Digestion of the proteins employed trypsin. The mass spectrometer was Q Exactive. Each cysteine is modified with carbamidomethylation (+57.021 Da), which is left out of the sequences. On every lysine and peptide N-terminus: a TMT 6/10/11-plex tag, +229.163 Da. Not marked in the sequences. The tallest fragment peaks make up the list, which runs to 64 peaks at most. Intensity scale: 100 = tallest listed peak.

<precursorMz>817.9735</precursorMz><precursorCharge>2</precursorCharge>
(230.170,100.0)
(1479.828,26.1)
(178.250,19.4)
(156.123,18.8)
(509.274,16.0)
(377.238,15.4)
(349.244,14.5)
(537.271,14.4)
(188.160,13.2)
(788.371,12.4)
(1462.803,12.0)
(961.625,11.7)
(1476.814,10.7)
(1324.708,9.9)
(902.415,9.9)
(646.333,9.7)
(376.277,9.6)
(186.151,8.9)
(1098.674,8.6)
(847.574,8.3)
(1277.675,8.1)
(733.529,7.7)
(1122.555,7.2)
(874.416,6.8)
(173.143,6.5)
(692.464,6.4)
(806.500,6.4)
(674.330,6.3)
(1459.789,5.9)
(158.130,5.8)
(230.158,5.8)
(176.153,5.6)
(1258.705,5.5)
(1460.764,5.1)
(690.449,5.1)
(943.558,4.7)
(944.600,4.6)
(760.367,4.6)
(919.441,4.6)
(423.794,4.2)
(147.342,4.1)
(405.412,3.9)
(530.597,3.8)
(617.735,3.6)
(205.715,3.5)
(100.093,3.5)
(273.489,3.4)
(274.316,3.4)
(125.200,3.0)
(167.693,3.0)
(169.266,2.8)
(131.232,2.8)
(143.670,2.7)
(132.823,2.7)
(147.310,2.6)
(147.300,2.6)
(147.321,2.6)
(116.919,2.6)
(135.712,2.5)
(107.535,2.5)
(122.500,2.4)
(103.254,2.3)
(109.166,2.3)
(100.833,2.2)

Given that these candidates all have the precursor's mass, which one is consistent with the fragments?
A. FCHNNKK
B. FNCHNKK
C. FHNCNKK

A

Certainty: very strong, 99%
Interpreted peaks: 230.170 is tag ion | 349.244 is a1 | 376.277 is y1 | 377.238 is b1 | 509.274 is a2 | 537.271 is b2 | 646.333 is a3 | 674.330 is b3 | 733.529 is y2 | 788.371 is b4 | 847.574 is y3 | 874.416 is a5 | 902.415 is b5 | 944.600 is y4-NH3 | 961.625 is y4 | 1098.674 is y5 | 1258.705 is y6